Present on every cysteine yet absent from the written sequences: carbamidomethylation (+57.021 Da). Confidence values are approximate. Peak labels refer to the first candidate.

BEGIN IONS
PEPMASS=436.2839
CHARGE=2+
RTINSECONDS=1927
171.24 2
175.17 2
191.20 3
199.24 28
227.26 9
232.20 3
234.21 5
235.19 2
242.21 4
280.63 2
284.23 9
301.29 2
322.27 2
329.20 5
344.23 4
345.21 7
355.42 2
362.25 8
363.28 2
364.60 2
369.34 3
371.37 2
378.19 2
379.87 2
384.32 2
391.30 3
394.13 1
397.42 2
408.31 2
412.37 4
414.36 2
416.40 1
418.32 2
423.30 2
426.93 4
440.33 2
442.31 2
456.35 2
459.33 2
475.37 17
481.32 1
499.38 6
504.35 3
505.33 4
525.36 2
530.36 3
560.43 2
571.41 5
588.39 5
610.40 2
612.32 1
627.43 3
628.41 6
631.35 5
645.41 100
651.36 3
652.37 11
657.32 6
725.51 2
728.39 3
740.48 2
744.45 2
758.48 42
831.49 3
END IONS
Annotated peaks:
234.21  y2
362.25  y3
475.37  y4
588.39  y5
645.41  y6
758.48  y7
379.87  y7²⁺
227.26  b2
284.23  b3
344.23  y3-H2O
345.21  y3-NH3
571.41  y5-NH3
627.43  y6-H2O
628.41  y6-NH3
740.48  y7-H2O
199.24  a2
369.34  a4
363.28  y3+i
First choice: ILGILQSK [secure, 99%]
Modified residues: none
Molecular formula: C40H74N10O11
Theoretical neutral mass: 870.5539 Da
Precursor error: -0.7 ppm
Intensity explained: 67%
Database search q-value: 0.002

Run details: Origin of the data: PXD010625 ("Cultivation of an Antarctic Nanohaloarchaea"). Sample details: run type: fraction series; organism: Candidatus Nanohaloarchaeum antarcticus with Halorubrum lacusprofundi (enrichment co-culture); material: cells (whole cell protein extract); extract: SDS-PAGE gel slice, in-gel trypsin digest; fraction: gel slice below 52 kDa. Peptides were produced with trypsin as the protease. The measurements were made on Orbitrap Fusion Lumos. The fragment scans are low resolution (about ±0.5 m/z).